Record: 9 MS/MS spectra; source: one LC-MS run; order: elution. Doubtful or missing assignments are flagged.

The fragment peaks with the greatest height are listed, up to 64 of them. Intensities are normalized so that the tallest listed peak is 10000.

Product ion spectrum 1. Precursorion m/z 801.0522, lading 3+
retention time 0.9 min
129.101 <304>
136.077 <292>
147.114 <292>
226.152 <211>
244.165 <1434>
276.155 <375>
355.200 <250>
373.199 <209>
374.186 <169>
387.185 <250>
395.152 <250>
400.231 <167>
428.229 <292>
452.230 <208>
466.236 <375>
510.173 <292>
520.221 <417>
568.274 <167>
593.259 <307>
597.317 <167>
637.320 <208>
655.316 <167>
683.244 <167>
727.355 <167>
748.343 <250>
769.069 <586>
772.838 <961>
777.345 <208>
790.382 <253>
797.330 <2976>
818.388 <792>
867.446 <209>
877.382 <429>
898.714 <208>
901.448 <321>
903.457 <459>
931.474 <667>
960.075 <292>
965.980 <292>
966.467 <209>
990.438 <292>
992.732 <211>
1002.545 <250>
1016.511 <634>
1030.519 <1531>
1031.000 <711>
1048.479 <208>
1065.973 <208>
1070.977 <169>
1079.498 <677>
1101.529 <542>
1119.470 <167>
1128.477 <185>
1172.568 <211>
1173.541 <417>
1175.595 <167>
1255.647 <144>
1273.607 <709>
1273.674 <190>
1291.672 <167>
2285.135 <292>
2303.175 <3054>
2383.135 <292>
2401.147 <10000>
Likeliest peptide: YSGREPQLVT(ph)AATTTRSEEPK - uncertain; or YSGREPQLVTAATT(ph)TRSEEPK - outside chance; or YSGREPQLVTAATTT(ph)RSEEPK - outside chance; or YSGREPQLVTAAT(ph)TTRSEEPK - outside chance
The fragments leave the site open.
Fragment matches (best match): y1 = 147.114 | y2 = 244.165 | y6^2 = 373.199 | b5 = 593.259 | b7 = 818.388 | b8 = 931.474 | b8^2 = 466.236 | b9 = 1030.519 | b19^2 = 1079.498 | y3-18 = 355.200 | y11-18 = 1172.568 | y12-98^2 = 637.320 | b12-98 = 1255.647 | b17-98^2 = 901.448 | b18-98^2 = 965.980 | b19-17^2 = 1070.977 | a7 = 790.382 | a9 = 1002.545 | parent = 2401.147 | imm. Y = 136.077

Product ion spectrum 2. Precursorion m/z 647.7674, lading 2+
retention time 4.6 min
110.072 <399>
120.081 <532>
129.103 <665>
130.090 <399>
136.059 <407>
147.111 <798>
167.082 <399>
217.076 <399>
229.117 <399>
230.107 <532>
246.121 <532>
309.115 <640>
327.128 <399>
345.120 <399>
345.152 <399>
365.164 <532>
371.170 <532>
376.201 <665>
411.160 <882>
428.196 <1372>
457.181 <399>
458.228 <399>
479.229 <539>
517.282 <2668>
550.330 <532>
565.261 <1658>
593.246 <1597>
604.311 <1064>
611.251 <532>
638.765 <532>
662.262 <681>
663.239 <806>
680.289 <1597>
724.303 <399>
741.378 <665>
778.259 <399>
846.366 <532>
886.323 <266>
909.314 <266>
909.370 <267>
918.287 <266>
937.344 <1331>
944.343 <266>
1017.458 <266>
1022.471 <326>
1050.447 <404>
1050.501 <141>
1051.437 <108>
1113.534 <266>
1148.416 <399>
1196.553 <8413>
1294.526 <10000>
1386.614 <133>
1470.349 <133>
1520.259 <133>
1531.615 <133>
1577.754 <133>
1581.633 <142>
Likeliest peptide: (pyro)-QQS(ph)FHSPC(cam)IK - favoured; or (pyro)-QQSFHS(ph)PC(cam)IK - outside chance
The fragments leave the site open.
Fragment matches (best match): y1 = 147.111 | y4 = 517.282 | y5 = 604.311 | y6 = 741.378 | b6 = 778.259 | b9 = 1148.416 | y1-18 = 129.103 | y8-98^2 = 479.229 | b3-98 = 309.115 | b5-98 = 593.246 | b6-98 = 680.289 | b8-98 = 937.344 | b9-98 = 1050.447 | parent-18^2 = 638.765 | parent = 1294.526 | SPC(cam) internal = 345.120 | imm. H = 110.072 | imm. F = 120.081

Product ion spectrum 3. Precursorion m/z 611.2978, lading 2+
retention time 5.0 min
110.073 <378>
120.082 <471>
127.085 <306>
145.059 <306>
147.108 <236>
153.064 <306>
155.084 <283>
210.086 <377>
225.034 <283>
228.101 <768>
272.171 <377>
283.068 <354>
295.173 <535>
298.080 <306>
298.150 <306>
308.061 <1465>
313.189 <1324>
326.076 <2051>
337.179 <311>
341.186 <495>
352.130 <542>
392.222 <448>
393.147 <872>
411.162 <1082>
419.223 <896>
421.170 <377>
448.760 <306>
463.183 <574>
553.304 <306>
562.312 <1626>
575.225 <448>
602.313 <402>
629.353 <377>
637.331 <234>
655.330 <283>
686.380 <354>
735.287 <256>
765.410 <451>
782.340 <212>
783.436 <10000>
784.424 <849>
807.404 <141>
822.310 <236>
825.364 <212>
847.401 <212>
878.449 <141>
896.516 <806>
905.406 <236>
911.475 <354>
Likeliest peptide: S(ph)GTIPGPLSGQK - favoured; or SGT(ph)IPGPLSGQK - outside chance
The fragments leave the site open.
Fragment matches (best match): y4 = 419.223 | y6 = 629.353 | y7 = 686.380 | y8 = 783.436 | y8^2 = 392.222 | y9 = 896.516 | y9^2 = 448.760 | b3 = 326.076 | y8-18 = 765.410 | b3-98 = 228.101 | b3-18 = 308.061 | b4-98 = 341.186 | b6-18 = 575.225 | a3 = 298.080 | parent-98^2 = 562.312 | SG internal = 145.059

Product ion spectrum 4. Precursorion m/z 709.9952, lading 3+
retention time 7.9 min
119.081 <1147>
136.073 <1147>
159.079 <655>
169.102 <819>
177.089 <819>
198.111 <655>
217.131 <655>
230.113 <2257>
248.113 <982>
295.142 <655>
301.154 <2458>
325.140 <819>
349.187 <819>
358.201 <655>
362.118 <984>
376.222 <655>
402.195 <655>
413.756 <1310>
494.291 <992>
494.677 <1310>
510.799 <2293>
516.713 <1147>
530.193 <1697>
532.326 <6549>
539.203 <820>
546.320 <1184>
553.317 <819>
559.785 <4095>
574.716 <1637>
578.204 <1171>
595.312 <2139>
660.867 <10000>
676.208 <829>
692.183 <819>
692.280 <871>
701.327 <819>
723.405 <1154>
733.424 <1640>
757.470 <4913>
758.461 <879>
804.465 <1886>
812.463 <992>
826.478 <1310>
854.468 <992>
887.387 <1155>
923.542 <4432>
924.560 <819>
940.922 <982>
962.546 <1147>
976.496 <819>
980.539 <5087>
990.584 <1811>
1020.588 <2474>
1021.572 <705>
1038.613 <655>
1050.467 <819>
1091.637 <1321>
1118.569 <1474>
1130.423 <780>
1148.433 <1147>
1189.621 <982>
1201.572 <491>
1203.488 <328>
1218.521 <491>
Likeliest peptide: NSSHST(ph)PQSAAPAPTPVVAASA - outside chance; or NSSHS(ph)TPQSAAPAPTPVVAASA - outside chance; or NSS(ph)HSTPQSAAPAPTPVVAASA - outside chance; or NS(ph)SHSTPQSAAPAPTPVVAASA - outside chance
The fragments leave the site open.
Fragment matches (best match): y2 = 177.089 | y9 = 812.463 | y11 = 980.539 | b10^2 = 539.203 | b11 = 1148.433 | b11^2 = 574.716 | b19^2 = 940.922 | y2-18 = 159.079 | y3-18 = 230.113 | y4-18 = 301.154 | y11-18 = 962.546 | b6-18 = 676.208 | b9-18^2 = 494.677 | b10-18^2 = 530.193 | b11-98 = 1050.467 | b11-18 = 1130.423

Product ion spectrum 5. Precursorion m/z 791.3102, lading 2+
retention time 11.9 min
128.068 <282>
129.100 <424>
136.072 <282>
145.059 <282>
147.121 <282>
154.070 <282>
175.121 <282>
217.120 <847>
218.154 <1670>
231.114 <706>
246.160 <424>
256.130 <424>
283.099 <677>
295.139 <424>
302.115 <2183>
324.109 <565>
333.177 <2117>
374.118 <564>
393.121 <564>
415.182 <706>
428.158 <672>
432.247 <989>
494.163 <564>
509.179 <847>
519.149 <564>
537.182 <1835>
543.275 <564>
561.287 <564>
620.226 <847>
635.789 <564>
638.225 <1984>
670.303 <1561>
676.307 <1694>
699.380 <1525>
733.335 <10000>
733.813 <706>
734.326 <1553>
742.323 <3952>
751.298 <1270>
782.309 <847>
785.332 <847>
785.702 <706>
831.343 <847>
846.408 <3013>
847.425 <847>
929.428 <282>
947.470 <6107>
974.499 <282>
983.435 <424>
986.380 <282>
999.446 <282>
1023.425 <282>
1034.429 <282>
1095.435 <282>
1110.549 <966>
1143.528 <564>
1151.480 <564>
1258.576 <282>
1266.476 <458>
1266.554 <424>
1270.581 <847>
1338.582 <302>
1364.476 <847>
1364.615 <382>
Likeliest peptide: SGS(ph)C(cam)YTLGDEVDAK - favoured; or S(ph)GSC(cam)YTLGDEVDAK - outside chance
The fragments leave the site open.
Fragment matches (best match): y2 = 218.154 | y3 = 333.177 | y4 = 432.247 | y5 = 561.287 | y6 = 676.307 | y7 = 733.335 | y8 = 846.408 | y9 = 947.470 | y10 = 1110.549 | y11 = 1270.581 | y11^2 = 635.789 | b2 = 145.059 | b12 = 1364.476 | y5-18 = 543.275 | y12-98^2 = 670.303 | b4-98 = 374.118 | b5-98 = 537.182 | b6-98 = 638.225 | b7-98 = 751.298 | b11-98 = 1151.480 | b12-98 = 1266.476 | parent-98^2 = 742.323 | parent-18^2 = 782.309 | LGDE internal = 415.182

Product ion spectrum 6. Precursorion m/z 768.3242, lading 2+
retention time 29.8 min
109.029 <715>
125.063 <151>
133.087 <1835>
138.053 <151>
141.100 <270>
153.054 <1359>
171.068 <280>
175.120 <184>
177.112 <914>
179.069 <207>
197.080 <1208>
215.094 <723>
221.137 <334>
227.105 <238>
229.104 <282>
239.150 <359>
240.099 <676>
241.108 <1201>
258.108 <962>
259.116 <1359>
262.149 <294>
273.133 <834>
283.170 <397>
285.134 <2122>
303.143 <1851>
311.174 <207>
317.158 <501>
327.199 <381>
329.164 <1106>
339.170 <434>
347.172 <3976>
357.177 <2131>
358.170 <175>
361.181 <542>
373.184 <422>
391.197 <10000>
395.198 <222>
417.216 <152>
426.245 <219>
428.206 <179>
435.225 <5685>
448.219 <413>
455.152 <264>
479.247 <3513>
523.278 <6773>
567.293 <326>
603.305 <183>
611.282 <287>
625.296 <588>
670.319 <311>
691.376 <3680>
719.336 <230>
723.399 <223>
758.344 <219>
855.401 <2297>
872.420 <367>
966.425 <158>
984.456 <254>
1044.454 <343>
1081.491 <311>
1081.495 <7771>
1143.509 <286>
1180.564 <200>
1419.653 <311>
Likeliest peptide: STS(ph)VPEPFYGESR - uncertain; or S(ph)TSVPEPFYGESR - uncertain; or ST(ph)SVPEPFYGESR - outside chance
The fragments leave the site open.
Fragment matches (best match): y1 = 175.120 | y2 = 262.149 | y3 = 391.197 | y4 = 448.219 | y5 = 611.282 | y6 = 758.344 | y7 = 855.401 | y7^2 = 428.206 | y8 = 984.456 | y9 = 1081.495 | y10 = 1180.564 | b4 = 455.152 | y3-18 = 373.184 | y8-18 = 966.425 | y11-98^2 = 625.296 | b3-98 = 258.108 | b4-98 = 357.177 | parent-98^2 = 719.336

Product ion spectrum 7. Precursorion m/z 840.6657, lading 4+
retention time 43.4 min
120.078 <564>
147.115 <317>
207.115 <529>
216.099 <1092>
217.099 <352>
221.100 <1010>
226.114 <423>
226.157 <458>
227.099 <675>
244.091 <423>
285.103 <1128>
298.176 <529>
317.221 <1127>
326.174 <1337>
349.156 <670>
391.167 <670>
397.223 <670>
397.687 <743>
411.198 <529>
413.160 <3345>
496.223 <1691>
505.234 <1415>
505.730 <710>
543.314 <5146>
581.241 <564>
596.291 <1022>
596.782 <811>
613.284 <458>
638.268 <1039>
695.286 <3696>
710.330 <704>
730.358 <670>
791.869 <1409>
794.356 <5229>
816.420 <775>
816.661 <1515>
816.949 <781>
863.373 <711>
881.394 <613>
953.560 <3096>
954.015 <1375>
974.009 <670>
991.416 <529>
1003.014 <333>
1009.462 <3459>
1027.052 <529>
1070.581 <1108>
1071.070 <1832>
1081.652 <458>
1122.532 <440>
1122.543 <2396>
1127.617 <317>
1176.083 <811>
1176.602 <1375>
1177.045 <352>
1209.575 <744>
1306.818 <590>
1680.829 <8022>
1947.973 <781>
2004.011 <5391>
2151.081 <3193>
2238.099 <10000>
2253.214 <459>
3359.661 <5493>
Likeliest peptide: M(ox)HQPAGGVSQISFGGEESAS(ph)PKKPVTIPEVAK - probable; or M(ox)HQPAGGVSQISFGGEES(ph)ASPKKPVTIPEVAK - outside chance
The fragments leave the site open.
Precursor mass error: +2.0 ppm
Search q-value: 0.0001
Fragment matches (best match): y1 = 147.115 | y3 = 317.221 | y5 = 543.314 | y9 = 953.560 | y10 = 1081.652 | y12 = 1306.818 | y18^2 = 974.009 | y19 = 2004.011 | y20 = 2151.081 | y21 = 2238.099 | y22^2 = 1176.083 | b2 = 285.103 | b3 = 413.160 | b5 = 581.241 | b6 = 638.268 | b7 = 695.286 | b8 = 794.356 | b8^2 = 397.687 | b9 = 881.394 | b10 = 1009.462 | b10^2 = 505.234 | b11 = 1122.532 | b12 = 1209.575 | y20-98^2 = 1027.052 | y21-98^2 = 1070.581 | y22-98 = 2253.214 | b9-18 = 863.373 | b10-18^2 = 496.223 | b12-18^2 = 596.291 | b12-17^2 = 596.782 | SQ internal = 216.099 | PK internal = 226.157 | GGE internal = 244.091 | PVT internal = 298.176 | PEV internal = 326.174

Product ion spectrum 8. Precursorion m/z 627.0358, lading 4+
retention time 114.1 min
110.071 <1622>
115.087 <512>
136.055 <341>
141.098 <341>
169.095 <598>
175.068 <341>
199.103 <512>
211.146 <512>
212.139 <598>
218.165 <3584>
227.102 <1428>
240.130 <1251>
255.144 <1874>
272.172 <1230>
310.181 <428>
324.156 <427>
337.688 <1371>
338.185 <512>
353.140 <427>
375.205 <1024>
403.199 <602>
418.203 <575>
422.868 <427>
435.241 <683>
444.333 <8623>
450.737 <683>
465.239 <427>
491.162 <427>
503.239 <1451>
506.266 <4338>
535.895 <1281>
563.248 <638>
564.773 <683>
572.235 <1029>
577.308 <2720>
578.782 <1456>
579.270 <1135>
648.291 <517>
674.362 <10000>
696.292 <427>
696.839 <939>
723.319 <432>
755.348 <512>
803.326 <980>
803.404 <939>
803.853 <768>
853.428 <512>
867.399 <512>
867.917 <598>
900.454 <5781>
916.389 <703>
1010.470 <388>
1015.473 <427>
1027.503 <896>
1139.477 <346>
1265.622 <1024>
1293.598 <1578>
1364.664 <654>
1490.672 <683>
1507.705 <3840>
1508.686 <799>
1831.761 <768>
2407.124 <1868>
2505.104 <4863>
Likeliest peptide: DSSRGS(ph)GRIEEHVDPEPAAYPR - outside chance; or DS(ph)SRGSGRIEEHVDPEPAAYPR - outside chance; or DSS(ph)RGSGRIEEHVDPEPAAYPR - outside chance
The fragments leave the site open.
Fragment matches (best match): y2 = 272.172 | y3 = 435.241 | y4 = 506.266 | y5 = 577.308 | y6 = 674.362 | y6^2 = 337.688 | y7 = 803.404 | y8 = 900.454 | y8^2 = 450.737 | y9 = 1015.473 | y13^2 = 755.348 | b10^2 = 563.248 | b12^2 = 696.292 | b14^2 = 803.326 | b14^3 = 535.895 | b16 = 1831.761 | b16^2 = 916.389 | y2-17 = 255.144 | y3-17 = 418.203 | b6-98 = 572.235 | b10-98 = 1027.503 | b11-98^2 = 578.782 | b12-98 = 1293.598 | b13-98^2 = 696.839 | b14-98 = 1507.705 | b16-98^2 = 867.399 | parent = 2505.104 | PE internal = 227.102 | PEP internal = 324.156 | PAAY internal = 403.199 | imm. H = 110.071

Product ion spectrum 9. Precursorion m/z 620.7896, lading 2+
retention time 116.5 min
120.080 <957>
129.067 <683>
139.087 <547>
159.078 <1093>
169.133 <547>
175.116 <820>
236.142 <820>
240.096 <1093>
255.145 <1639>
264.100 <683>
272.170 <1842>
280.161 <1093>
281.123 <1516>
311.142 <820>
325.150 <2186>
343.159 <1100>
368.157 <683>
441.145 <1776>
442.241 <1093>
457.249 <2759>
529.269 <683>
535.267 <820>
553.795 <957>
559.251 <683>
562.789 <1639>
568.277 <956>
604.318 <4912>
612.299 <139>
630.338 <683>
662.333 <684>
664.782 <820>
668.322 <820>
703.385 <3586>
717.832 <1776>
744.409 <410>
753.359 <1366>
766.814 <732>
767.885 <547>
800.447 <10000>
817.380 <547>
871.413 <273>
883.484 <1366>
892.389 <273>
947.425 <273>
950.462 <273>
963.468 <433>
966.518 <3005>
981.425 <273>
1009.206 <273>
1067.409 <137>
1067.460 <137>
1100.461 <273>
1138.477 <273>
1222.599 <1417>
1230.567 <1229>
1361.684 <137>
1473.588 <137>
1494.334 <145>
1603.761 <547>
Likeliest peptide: TGTT(ph)PVFGQPR - secure
Precursor mass error: -0.2 ppm
Fragment matches: y1 = 175.116 | y2 = 272.170 | y4 = 457.249 | y5 = 604.318 | y6 = 703.385 | y7 = 800.447 | b2 = 159.078 | b4 = 441.145 | y2-17 = 255.145 | y8-98 = 883.484 | y8-98^2 = 442.241 | b4-98 = 343.159 | imm. F = 120.080

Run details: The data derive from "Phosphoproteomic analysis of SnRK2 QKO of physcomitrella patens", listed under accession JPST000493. Protease used: trypsin. The peptides were measured on TripleTOF 5600.